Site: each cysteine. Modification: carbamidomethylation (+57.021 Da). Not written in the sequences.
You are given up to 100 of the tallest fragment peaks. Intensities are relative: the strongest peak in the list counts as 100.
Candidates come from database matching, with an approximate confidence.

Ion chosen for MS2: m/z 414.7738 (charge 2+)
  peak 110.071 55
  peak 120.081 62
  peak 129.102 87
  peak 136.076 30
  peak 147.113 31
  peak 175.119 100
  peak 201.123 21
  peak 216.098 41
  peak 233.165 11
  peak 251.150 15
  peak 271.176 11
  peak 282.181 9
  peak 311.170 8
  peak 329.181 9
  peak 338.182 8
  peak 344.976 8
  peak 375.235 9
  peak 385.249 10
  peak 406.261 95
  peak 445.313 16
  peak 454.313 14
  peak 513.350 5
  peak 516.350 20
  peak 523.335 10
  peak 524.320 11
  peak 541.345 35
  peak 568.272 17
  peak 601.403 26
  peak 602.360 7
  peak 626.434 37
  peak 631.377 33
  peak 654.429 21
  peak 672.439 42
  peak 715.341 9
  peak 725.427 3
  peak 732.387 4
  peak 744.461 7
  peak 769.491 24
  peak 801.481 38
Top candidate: RALLSLR (near certain)
Calculated mass: 827.5341 Da | Error: -1.3 ppm | Backbone bonds with an ion: 5 of 6 | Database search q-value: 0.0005 | Observed mass: 827.533 Da | Residues the ladder does not order: none
Peak assignments:
175.119 → y1
375.235 → y3
601.403 → y5
672.439 → y6
454.313 → b4
541.345 → b5
271.176 → b5 2+
654.429 → b6
523.335 → b5-H2O
524.320 → b5-NH3
513.350 → a5
626.434 → a6
406.261 → precursor-NH3 2+

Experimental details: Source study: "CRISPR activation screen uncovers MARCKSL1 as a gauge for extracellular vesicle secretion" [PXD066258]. Species sampled: Homo sapiens. The proteins were cleaved with trypsin. The experiment used HCD for fragmentation.